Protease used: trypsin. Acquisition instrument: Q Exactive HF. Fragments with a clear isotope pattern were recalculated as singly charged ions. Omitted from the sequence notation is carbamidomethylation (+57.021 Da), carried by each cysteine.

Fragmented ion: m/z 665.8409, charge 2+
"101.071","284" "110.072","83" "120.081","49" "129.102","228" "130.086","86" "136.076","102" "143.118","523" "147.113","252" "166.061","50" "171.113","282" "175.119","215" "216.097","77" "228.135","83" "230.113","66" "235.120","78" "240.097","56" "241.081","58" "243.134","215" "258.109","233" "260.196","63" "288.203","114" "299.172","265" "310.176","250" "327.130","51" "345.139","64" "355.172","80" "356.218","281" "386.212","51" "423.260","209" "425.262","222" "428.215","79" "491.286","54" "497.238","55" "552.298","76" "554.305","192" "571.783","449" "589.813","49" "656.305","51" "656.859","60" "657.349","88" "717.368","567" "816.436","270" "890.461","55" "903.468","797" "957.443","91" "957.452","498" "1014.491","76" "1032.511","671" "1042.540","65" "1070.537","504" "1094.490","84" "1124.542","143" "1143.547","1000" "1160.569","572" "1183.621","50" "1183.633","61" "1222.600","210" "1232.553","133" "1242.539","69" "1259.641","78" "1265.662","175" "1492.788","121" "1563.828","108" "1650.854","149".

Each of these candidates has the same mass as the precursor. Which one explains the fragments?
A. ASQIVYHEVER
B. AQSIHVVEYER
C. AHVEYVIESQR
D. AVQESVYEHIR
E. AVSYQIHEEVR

D, which is AVQESVYEHIR. Tally of matched b and y ions: 2 for A, 2 for B, 2 for C, 13 for D and 4 for E.

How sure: confident
Annotated peaks: y1 at 175.119; y2 at 288.203; y3 at 425.262; y4 at 554.305; y5 at 717.368; y6 at 816.436; y7 at 903.468; y8 at 1032.511; y9 at 1160.569; y10 at 1259.641; b2 at 171.113; b3 at 299.172; b4 at 428.215; y8-H2O at 1014.491; y9-NH3 at 1143.547; y9-H2O 2+ at 571.783; b5-H2O at 497.238; a2 at 143.118; int VQ at 228.135; int QE-CO at 230.113; int QE-H2O at 240.097; int QE at 258.109; int QES-H2O at 327.130; int QES at 345.139; Imm-Q at 101.071; Imm-H at 110.072; Imm-Y at 136.076